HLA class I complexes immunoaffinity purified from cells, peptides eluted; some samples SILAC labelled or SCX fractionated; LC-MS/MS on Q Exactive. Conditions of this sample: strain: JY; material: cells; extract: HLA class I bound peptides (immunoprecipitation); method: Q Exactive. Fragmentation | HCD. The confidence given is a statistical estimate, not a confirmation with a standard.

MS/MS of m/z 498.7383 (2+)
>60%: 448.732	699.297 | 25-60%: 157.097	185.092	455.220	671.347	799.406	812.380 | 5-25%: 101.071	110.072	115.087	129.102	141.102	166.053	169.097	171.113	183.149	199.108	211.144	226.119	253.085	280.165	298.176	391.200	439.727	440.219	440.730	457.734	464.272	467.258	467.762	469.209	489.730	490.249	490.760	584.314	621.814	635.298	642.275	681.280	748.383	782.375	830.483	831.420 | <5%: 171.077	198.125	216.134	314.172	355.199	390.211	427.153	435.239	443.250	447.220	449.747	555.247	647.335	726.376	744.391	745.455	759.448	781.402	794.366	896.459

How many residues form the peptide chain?
Peptide length = 10 residues.

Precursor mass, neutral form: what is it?
995.462 Da; that is (m/z − 1.00728) times 2.

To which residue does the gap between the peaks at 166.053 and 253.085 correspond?
The gap equals 87.032 and corresponds to serine (S), which has a residue mass of 87.032.

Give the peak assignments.
y1 +M(ox)	166.053
y2 +S	253.085
y4 +SS	427.153
y5 +K	555.247
y6 +S	642.275
y7 +G	699.297
y8 +L	812.380
y9^2+ +P	455.220
b2 +SP	185.092
b3 +L	298.176
b4 +G	355.199
b8	744.391
b9 +S	831.420
y7-CH4SO	635.298
y7-H2O	681.280
y8-CH4SO	748.383
y8-H2O	794.366
b3-H2O	280.165
b8-H2O	726.376
a2	157.097
precursor-H2O^2+	489.730
int LG	171.113
int PL-CO	183.149
int SK-H2O	198.125
int PL	211.144
int SK	216.134

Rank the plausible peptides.
SPLGSKSSSM(ox) (confidence 99%)

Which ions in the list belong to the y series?
y1, y2, y4, y5, y6, y7, y8 and y9.